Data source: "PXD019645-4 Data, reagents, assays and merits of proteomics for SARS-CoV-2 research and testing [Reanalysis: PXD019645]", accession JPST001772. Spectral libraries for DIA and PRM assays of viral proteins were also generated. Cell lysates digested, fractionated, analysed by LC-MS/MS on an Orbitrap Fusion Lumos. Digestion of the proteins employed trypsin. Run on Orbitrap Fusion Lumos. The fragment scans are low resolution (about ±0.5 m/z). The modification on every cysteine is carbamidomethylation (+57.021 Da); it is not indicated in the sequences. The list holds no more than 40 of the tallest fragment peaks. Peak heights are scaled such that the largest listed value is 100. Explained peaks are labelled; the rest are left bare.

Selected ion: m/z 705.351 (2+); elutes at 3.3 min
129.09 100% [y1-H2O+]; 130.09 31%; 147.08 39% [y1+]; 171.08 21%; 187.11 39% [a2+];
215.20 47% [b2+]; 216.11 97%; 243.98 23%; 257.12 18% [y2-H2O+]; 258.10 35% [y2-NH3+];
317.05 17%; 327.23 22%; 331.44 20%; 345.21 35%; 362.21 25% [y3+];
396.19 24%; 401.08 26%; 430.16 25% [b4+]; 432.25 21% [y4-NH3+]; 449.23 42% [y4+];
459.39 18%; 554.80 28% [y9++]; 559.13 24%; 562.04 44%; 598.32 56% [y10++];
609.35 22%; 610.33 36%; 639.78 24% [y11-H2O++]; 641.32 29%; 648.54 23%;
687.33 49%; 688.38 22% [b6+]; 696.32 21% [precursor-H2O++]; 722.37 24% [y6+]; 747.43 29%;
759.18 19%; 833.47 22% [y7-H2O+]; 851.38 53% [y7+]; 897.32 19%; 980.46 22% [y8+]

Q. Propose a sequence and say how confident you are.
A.
- LTSKEECLSSQK (prob. 99%)

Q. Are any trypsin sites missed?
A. Missed cleavage count: 1; located after K4.

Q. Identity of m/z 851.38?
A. Identity of m/z 851.38: y7+ - the last 7 residues (ECLSSQK), charge 1+.

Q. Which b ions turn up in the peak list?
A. b2, b4 and b6.

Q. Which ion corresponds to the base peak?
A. The identity of the m/z 129.09 peak is y1-H2O+: the last residue (K), charge 1+ after loss of water.